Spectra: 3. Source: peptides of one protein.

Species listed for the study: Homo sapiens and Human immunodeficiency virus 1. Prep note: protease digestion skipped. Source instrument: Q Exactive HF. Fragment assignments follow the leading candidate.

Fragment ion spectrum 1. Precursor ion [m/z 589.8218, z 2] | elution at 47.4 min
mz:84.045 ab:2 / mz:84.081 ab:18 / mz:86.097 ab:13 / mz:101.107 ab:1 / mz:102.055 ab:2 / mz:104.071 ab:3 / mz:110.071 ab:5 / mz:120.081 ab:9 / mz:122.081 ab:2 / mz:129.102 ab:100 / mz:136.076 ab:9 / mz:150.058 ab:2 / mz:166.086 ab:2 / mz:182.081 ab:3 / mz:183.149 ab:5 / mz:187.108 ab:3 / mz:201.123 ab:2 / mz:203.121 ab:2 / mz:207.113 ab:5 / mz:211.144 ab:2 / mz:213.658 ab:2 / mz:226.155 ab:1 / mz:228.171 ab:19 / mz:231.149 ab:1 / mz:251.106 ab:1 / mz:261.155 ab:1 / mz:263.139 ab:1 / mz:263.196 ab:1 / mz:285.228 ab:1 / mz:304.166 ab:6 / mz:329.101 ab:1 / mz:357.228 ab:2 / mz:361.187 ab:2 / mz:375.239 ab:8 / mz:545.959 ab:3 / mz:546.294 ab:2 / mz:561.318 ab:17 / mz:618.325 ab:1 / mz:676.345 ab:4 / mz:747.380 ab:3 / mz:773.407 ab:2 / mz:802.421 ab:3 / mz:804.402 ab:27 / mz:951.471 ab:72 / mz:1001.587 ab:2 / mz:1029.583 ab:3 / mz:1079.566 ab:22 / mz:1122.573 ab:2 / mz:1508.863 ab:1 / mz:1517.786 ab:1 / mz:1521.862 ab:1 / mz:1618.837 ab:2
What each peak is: 150.058: y1 +M | 263.139: y2 +L | 561.318: y5 +ARA | 676.345: y6 +D | 747.380: y7 +A | 804.402: y8 +G | 951.471: y9 +F | 1079.566: y10 +K | 228.171: b2 +VK | 375.239: b3 +F | 618.325: b6 +GAD | 1029.583: b10 | 211.144: b2-NH3 | 357.228: b3-H2O | 1001.587: a10 | 84.081: imm(K-NH3) | 86.097: imm(L/I) | 101.107: imm(K) | 120.081: imm(F)
Putative IDs:
  VKFGADARALM [0.99]

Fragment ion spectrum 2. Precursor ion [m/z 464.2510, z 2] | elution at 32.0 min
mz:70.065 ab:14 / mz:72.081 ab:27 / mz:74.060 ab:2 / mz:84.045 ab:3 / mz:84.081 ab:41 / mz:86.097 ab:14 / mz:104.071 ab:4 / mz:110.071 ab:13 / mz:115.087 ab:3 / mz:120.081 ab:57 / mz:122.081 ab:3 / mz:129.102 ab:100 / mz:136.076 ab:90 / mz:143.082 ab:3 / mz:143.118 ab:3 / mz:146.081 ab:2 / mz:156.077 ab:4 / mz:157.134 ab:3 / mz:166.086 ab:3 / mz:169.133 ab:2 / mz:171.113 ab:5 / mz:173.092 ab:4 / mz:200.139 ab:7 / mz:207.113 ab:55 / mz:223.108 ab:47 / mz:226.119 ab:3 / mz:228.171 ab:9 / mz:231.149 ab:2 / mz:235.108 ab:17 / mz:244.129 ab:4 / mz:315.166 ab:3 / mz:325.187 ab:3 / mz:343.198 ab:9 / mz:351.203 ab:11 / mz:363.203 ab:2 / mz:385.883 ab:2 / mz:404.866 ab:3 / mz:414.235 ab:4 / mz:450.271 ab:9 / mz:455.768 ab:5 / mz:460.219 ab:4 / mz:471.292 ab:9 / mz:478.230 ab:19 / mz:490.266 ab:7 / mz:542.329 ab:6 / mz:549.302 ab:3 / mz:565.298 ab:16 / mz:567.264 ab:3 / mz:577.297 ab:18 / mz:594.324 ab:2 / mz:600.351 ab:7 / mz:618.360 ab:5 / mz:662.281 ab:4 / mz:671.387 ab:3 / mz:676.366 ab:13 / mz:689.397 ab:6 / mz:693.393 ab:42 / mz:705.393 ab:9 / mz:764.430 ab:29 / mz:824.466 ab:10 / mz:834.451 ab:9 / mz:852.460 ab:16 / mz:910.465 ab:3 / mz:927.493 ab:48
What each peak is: 223.108: y2 +FG | 351.203: y3 +K | 450.271: y4 +V | 565.298: y5 +D | 693.393: y6 +K | 764.430: y7 +A | 235.108: b2 +YA | 363.203: b3 +K | 478.230: b4 +D | 577.297: b5 +V | 705.393: b6 +K | 852.460: b7 +F | 676.366: y6-NH3 | 460.219: b4-H2O | 834.451: b7-H2O | 207.113: a2 | 549.302: a5 | 824.466: a7 | 927.493: prec | 200.139: internal AK | 228.171: internal VK | 244.129: internal KD | 315.166: internal AKD | 343.198: internal KDV | 414.235: internal AKDV | 471.292: internal KDVK | 490.266: internal DVKF | 72.081: imm(V) | 84.081: imm(K-NH3) | 120.081: imm(F) | 136.076: imm(Y)
Putative IDs:
  YAKDVKFG [0.99]

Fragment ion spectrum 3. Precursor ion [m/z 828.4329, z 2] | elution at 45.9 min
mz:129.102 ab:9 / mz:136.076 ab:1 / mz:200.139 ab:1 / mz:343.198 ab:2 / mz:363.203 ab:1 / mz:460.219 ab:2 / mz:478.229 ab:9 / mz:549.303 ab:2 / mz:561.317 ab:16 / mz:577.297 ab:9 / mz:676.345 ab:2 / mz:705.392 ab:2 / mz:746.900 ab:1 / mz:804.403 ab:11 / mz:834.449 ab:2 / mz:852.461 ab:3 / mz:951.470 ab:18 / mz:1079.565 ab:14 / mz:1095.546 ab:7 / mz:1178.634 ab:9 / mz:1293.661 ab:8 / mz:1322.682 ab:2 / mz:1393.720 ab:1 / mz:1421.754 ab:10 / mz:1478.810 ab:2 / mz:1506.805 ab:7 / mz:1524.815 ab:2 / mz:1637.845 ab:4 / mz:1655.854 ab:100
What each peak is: 561.317: y5 | 676.345: y6 +D | 804.403: y8 +GA | 951.470: y9 +F | 1079.565: y10 +K | 1178.634: y11 +V | 1293.661: y12 +D | 1421.754: y13 +K | 746.900: y14^2 +A | 363.203: b3 +YAK | 478.229: b4 +D | 577.297: b5 +V | 705.392: b6 +K | 852.461: b7 +F | 1095.546: b10 +GAD | 1322.682: b12 +AR | 1393.720: b13 +A | 1506.805: b14 +L | 460.219: b4-H2O | 834.449: b7-H2O | 549.303: a5 | 1478.810: a14 | 1655.854: prec | 200.139: internal AK | 343.198: internal KDV | 136.076: imm(Y)
Putative IDs:
  YAKDVKFGADARALM [0.99]

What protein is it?
60 kDa heat shock protein, mitochondrial (HSPD1, P10809, Homo sapiens).

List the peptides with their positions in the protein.
YAKDVKFG (26-33), YAKDVKFGADARALM (26-40), VKFGADARALM (30-40).

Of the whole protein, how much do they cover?
15 of 573 residues (3%).